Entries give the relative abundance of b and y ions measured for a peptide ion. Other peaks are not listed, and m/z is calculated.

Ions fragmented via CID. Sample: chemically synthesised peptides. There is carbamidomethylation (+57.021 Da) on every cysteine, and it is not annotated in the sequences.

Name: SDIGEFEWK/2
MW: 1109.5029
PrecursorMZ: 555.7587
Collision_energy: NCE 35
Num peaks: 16
203.0663 10 b2
316.1503 16 b3
333.1921 14 y2
373.1718 5 b4
454.7292 56 y7++
462.2347 7 y3
502.2144 16 b5
512.2427 1 y8++
609.3031 27 y4
649.2828 5 b6
738.3457 14 y5
778.3254 10 b7
795.3672 100 y6
908.4512 40 y7
964.4047 10 b8
1023.4782 1 y8

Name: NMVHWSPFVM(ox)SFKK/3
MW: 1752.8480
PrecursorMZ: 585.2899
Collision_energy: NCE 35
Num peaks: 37
211.6417 1 y3++
241.6126 1 b4++
246.0907 10 b2
255.1577 1 y4++
275.2078 3 y2
345.1591 13 b3
378.1683 5 b6++
378.2097 5 y6++
422.2762 1 y3
426.6947 3 b7++
482.2180 7 b4
500.2289 19 b8++
500.2702 19 y8++
509.3082 7 y4
543.7863 8 y9++
549.7631 3 b9++
623.2808 3 b10++
636.8259 29 y10++
656.3436 12 y5
668.2973 3 b5
705.3553 72 y11++
740.3311 1 b12++
754.8896 100 y12++
755.3293 100 b6
755.4120 100 y6
804.3785 2 b13++
820.4098 8 y13++
852.3821 1 b7
902.4804 3 y7
999.4506 10 b8
999.5332 10 y8
1086.5652 3 y9
1098.5189 2 b9
1245.5543 1 b10
1272.6445 2 y10
1332.5864 1 b11
1479.6548 1 b12

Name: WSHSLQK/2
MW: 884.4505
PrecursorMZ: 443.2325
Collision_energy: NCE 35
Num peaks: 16
147.1128 13 y1
238.1474 1 y4++
249.6084 1 b4++
274.1186 28 b2
275.1714 6 y2
306.6768 100 y5++
350.1928 18 y6++
370.1797 2 b6++
388.2554 8 y3
411.1775 34 b3
475.2875 27 y4
498.2096 12 b4
611.2936 26 b5
612.3464 76 y5
699.3784 33 y6
739.3522 30 b6

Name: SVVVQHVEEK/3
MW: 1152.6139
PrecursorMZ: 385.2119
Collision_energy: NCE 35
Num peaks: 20
147.1128 1 y1
187.1077 11 b2
203.1026 1 y3++
276.1554 1 y2
286.1761 2 b3
375.2189 1 b7++
385.1956 1 y6++
385.2445 1 b4
405.1980 1 y3
434.7298 7 y7++
439.7402 1 b8++
484.2640 100 y8++
504.2614 1 b9++
504.2664 1 y4
513.3031 1 b5
533.7982 1 y9++
641.3253 1 y5
650.3621 1 b6
769.3839 1 y6
868.4523 1 y7

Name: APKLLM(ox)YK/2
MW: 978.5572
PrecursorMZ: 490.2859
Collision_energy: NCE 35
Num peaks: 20
147.1128 1 y1
169.0972 7 b2
262.1837 1 b5++
285.6514 1 y4++
297.1921 9 b3
310.1761 6 y2
335.7014 1 b6++
342.1935 1 y5++
406.2409 100 y6++
410.2762 19 b4
417.2331 1 b7++
454.7673 67 y7++
457.2115 10 y3
523.3602 6 b5
570.2956 36 y4
670.3956 6 b6
683.3796 53 y5
811.4746 29 y6
833.4590 7 b7
908.5274 1 y7

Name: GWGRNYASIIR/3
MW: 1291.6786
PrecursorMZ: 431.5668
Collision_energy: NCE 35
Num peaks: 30
144.6051 1 y2++
175.1190 2 y1
201.1472 2 y3++
229.1190 1 b4++
244.1080 37 b2
280.1818 2 y5++
286.1404 1 b5++
288.2030 16 y2
301.1295 1 b3
367.6721 14 b6++
401.2871 14 y3
403.1906 100 b7++
418.7349 1 y7++
446.7067 5 b8++
457.2306 3 b4
488.3191 95 y4
496.7854 2 y8++
503.2487 5 b9++
525.2961 77 y9++
559.3562 16 y5
559.7907 16 b10++
571.2736 2 b5
618.3358 1 y10++
722.4196 1 y6
734.3369 3 b6
805.3740 4 b7
836.4625 1 y7
892.4060 1 b8
1005.4901 1 b9
1049.5851 1 y9

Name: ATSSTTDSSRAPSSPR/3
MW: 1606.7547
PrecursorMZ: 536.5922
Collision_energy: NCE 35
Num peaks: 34
173.0921 4 b2
175.1190 1 y1
180.1055 1 y3++
260.1241 1 b3
272.1479 2 y5++
272.1717 2 y2
347.1561 1 b4
359.2037 1 y3
385.7170 1 y7++
429.2330 2 y8++
446.2358 1 y4
448.2038 2 b5
472.7491 5 y9++
497.7254 6 b10++
530.2625 20 y10++
543.2885 6 y5
549.2515 1 b6
580.7864 16 y11++
614.3256 2 y6
625.2864 2 b13++
631.3102 14 y12++
664.2784 1 b7
668.8024 1 b14++
674.8262 18 y13++
717.3288 2 b15++
718.3422 100 y14++
751.3104 1 b8
768.8661 2 y15++
770.4268 1 y7
838.3425 1 b9
857.4588 1 y8
944.4908 1 y9
994.4436 1 b10
1065.4807 1 b11

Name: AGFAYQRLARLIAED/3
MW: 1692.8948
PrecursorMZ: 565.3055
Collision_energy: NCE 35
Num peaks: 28
263.0874 2 y2
276.1343 2 b3
334.1245 5 y3
347.1714 2 b4
394.2191 1 y7++
397.7008 1 b7++
447.2086 1 y4
450.7611 1 y8++
454.2429 2 b8++
489.7614 2 b9++
510.2347 1 b5
528.8116 2 y9++
592.8409 3 y10++
624.3540 2 b11++
638.2933 1 b6
674.3726 16 y11++
680.8961 24 b12++
709.8912 16 y12++
716.3937 35 y6
716.4146 35 b13++
780.9359 100 b14++
783.4254 11 y13++
787.4308 2 y7
794.3944 1 b7
811.9361 3 y14++
900.5149 1 y8
907.4785 1 b8
978.5156 1 b9

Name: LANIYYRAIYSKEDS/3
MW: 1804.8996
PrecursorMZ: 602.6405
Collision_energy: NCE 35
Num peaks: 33
185.1284 3 b2
221.0768 1 y2
283.1268 1 y5++
299.1714 7 b3
350.1194 1 y3
364.6585 2 y6++
412.2554 7 b4
421.2005 1 y7++
447.7452 2 b7++
478.2144 3 y4
483.2638 5 b8++
534.7697 4 y9++
539.8058 7 b9++
565.2464 11 y5
575.3188 45 b5
616.3013 10 y10++
621.3375 2 b10++
664.8535 1 b11++
697.8329 84 y11++
728.3098 23 y6
738.3821 1 b6
754.3750 21 y12++
793.4223 2 b13++
811.3965 100 y13++
841.3938 2 y7
846.9150 18 y14++
850.9358 4 b14++
894.4832 1 b7
912.4309 2 y8
965.5203 3 b8
1078.6044 1 b9
1231.5953 1 y10
1328.6997 1 b11

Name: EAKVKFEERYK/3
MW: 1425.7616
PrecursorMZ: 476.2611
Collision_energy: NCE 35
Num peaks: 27
147.1128 1 y1
155.5917 1 y2++
165.0946 1 b3++
201.0870 1 b2
214.6288 1 b4++
233.6423 2 y3++
298.1635 12 y4++
310.1761 1 y2
329.1819 2 b3
352.2105 1 b6++
362.6848 1 y5++
436.2191 17 y6++
466.2773 2 y3
481.2531 1 b8++
500.2665 9 y7++
549.8007 10 y8++
556.3453 1 b5
559.3036 1 b9++
595.3198 5 y4
613.8482 7 y9++
640.8353 100 b10++
703.4138 1 b6
724.3624 3 y5
832.4564 1 b7
871.4308 2 y6
961.4989 1 b8
999.5258 1 y7